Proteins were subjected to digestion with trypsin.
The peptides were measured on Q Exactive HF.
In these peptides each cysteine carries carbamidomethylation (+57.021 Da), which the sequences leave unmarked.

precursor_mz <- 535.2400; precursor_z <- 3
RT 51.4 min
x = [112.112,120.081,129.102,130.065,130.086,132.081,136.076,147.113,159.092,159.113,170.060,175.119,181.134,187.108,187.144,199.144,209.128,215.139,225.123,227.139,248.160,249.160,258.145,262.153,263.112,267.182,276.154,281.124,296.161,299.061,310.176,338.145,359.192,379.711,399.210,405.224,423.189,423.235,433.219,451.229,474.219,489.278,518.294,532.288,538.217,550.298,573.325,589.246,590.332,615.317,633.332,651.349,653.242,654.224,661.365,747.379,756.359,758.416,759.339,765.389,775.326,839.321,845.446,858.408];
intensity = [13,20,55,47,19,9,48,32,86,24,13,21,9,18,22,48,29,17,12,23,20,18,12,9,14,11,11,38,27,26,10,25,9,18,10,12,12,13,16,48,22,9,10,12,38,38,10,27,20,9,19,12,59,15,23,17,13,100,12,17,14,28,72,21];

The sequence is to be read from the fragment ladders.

The precursor at m/z 535.2400, charge 3+, has a neutral mass of 1602.698 Da.

y ladder from the C-terminus, baseline water + proton = 19.018:
y1 147.113: +128.095 = K
y2 276.154: +129.041 = E
y3 423.189: +147.035 = M(+15.99)
y4 538.217: +115.028 = D
y5 653.242: +115.025 = D
y6 839.321: +186.079 = W
MH+ - last y ion: 764.38 = a gap, left open

For the b series, read from the N-terminus and start from a proton (1.007):
b? 550.298: +549.291 = a gap, left open
b? 651.349: +101.051 = T
b? 765.389: +114.040 = N

Reading, N- to C-terminus: [549.291]TNWDDM(ox)EK (unresolved stretches are given as masses).

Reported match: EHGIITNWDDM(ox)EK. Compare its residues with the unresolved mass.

EHGII accounts for the 549.291 gap (calc. 549.291).
The peptide's calculated mass is 1602.698 Da.

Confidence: near certain
Peak identities:
y1-H2O: 129.102
y1-NH3: 130.086
y1: 147.113
imm. W: 159.092
y2-H2O: 258.145
y2: 276.154
y3-CH4SO: 359.192
y3: 423.189
y4-CH4SO: 474.219
b5-H2O: 532.288
y4: 538.217
b5: 550.298
y5-CH4SO: 589.246
b6-H2O: 633.332
b6: 651.349
y5: 653.242
b7-H2O: 747.379
b7: 765.389
y6-CH4SO: 775.326
y6: 839.321